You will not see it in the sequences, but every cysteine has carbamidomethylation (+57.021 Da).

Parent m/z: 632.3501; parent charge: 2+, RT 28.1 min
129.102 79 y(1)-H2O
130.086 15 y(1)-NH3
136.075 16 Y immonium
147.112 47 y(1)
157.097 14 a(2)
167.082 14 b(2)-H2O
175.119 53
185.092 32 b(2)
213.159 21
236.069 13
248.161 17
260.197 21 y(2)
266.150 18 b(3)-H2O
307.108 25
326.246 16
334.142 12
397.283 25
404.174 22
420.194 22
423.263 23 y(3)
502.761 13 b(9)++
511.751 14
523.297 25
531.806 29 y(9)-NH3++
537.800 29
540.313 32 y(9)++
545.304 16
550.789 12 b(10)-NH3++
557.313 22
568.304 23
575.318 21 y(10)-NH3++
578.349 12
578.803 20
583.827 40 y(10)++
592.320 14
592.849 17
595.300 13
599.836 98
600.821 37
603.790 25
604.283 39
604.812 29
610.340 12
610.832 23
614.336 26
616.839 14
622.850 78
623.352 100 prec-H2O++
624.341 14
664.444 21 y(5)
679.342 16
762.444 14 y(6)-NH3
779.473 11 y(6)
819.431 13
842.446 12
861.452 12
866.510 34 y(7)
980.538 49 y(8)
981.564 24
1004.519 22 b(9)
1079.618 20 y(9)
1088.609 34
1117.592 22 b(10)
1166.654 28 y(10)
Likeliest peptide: PSVNSDLKYIK
Assignment confidence: almost certain
Mods: none; Molecular formula: C57H94N14O18; Calculated mass: 1262.6871 Da; Error: -1.1 ppm; Cleavages seen: 9 of 10; Precursor neutral mass: 1262.686 Da; Order taken from the database: L7-K8

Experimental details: Fragment ions were generated by HCD. These are synthetic peptides, not a digest.